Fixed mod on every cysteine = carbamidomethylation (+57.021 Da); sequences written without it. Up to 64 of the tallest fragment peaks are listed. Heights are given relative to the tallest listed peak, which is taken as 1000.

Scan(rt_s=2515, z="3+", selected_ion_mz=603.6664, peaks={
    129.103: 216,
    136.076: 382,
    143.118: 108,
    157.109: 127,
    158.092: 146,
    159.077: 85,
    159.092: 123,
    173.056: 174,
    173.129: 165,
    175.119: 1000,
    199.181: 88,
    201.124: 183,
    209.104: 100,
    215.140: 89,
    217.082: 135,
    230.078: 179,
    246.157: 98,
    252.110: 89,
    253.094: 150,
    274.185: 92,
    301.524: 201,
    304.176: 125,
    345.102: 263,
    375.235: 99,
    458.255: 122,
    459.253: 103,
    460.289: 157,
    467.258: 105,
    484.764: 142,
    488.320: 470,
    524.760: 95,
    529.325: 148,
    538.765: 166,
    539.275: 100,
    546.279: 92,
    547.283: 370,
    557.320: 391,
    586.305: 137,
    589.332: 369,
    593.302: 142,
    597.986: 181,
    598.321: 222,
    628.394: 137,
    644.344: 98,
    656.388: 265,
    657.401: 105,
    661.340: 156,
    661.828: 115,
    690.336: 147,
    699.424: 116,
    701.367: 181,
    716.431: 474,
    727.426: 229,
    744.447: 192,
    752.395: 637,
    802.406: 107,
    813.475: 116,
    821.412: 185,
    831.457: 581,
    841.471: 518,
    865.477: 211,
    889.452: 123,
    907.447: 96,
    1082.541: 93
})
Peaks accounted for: 175.119 -> y1; 274.185 -> y2; 375.235 -> y3; 488.320 -> y4; 716.431 -> y6; 831.457 -> y7; 484.764 -> y8++; 304.176 -> b2; 458.255 -> b4; 557.320 -> b5; 656.388 -> b6; 727.426 -> b7; 841.471 -> b8; 547.283 -> b10++; 661.340 -> b12++; 157.109 -> y1-H2O; 158.092 -> y1-NH3; 538.765 -> b10-NH3++; 529.325 -> a5; 628.394 -> a6; 813.475 -> a8; 597.986 -> precursor-NH3+++; 173.129 -> internal TV-CO; 201.124 -> internal TV; 215.140 -> internal IT; 252.110 -> internal NH; 253.094 -> internal HD; 598.321 -> precursor-NH3+++ isotope
Candidate: RFPGVVANHDIDITVR
Assignment confidence: 0.99
PTMs: none | Molecular formula: C80H129N25O23 | Backbone bonds with an ion: 12 of 15 | Observed mass: 1807.977 Da

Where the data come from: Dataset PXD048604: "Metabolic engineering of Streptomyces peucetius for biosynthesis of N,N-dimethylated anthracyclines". This sample is of Streptomyces peucetius subsp. caesius origin. The sample was digested using trypsin. Spectra were recorded on Q Exactive HF using HCD fragmentation.